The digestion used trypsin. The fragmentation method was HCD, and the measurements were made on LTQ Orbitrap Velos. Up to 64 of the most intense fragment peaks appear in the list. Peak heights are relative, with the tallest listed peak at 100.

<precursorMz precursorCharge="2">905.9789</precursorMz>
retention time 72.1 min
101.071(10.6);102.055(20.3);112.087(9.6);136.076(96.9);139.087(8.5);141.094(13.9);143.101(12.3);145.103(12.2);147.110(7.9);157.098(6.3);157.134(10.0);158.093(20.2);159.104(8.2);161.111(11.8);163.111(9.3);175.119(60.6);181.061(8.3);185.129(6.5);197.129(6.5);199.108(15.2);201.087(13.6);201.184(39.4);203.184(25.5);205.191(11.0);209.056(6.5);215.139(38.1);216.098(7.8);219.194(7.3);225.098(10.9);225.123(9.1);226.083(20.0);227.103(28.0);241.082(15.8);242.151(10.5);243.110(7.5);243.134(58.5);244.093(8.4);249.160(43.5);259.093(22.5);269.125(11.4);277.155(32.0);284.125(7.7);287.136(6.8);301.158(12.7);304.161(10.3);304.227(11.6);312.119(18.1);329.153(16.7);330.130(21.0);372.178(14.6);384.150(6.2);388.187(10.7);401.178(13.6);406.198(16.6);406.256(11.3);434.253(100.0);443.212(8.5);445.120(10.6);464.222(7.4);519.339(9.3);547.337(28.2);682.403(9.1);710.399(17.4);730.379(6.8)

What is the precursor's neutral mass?
1809.943 Da = 2 × (m/z − 1.00728).

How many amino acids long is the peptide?
Number of residues: 12.

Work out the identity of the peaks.
175.119	y1 +R
304.161	y2 +E
730.379	y6
434.253	b1 +(itraq8)-E
547.337	b2 +L
710.399	b3 +Y
158.093	y1-NH3
287.136	y2-NH3
401.178	y3-NH3
406.256	a1
519.339	a2
682.403	a3
312.119	int EEA-H2O
330.130	int EEA
372.178	int LEE
388.187	int YLE-H2O
406.198	int YLE
443.212	int LEEA
101.071	imm. Q
102.055	imm. E
112.087	imm. R-NH3
136.076	imm. Y

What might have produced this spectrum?
(itraq8)-ELYLEEALQNER
Match probability: 99%

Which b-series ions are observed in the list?
b1, b2 and b3.

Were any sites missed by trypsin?
None.

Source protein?
Ethylmalonyl-CoA decarboxylase (Echdc1, Q6AYG5, Rattus norvegicus), residues 264 to 275.

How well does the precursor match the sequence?
The calculated m/z comes out at 905.9781, for an error of +0.9 ppm.